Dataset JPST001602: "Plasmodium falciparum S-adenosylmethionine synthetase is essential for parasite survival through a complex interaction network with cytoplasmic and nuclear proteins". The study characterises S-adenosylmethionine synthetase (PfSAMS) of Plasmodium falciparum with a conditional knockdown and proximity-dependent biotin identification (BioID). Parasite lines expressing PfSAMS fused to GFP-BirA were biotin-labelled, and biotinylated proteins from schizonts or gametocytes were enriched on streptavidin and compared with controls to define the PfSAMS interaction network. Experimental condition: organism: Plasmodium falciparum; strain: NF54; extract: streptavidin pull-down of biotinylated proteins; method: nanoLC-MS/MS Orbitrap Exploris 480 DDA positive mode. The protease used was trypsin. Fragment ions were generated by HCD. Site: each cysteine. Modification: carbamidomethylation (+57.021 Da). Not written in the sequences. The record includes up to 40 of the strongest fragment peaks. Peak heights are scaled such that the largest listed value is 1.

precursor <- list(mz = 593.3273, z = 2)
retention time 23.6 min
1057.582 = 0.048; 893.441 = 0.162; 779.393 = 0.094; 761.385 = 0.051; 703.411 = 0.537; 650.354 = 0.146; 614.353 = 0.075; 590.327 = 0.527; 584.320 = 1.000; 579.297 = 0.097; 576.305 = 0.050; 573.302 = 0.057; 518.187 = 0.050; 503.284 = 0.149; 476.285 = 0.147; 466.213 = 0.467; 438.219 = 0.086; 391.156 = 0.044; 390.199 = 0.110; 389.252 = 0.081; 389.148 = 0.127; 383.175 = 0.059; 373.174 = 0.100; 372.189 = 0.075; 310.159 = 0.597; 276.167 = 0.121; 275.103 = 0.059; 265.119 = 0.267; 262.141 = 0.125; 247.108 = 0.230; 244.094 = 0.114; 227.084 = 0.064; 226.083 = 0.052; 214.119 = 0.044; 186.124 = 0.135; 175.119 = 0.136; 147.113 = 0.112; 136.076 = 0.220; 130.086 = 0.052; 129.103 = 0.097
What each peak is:
- 175.119: y1
- 276.167: y2
- 389.252: y3
- 390.199: b5-H2O++
- 466.213: b2-NH3
- 476.285: y4
- 573.302: y5-NH3
- 579.297: b3-NH3
- 584.320: precursor-H2O++
- 590.327: y5
- 703.411: y6
- 779.393: b5-H2O
- 1057.582: y7
Match: QK(bio)INSLTR
Confidence: 0.90
Not ruled out: nothing close
PTMs: biotinylation on K2
Mass error: +5.5 ppm
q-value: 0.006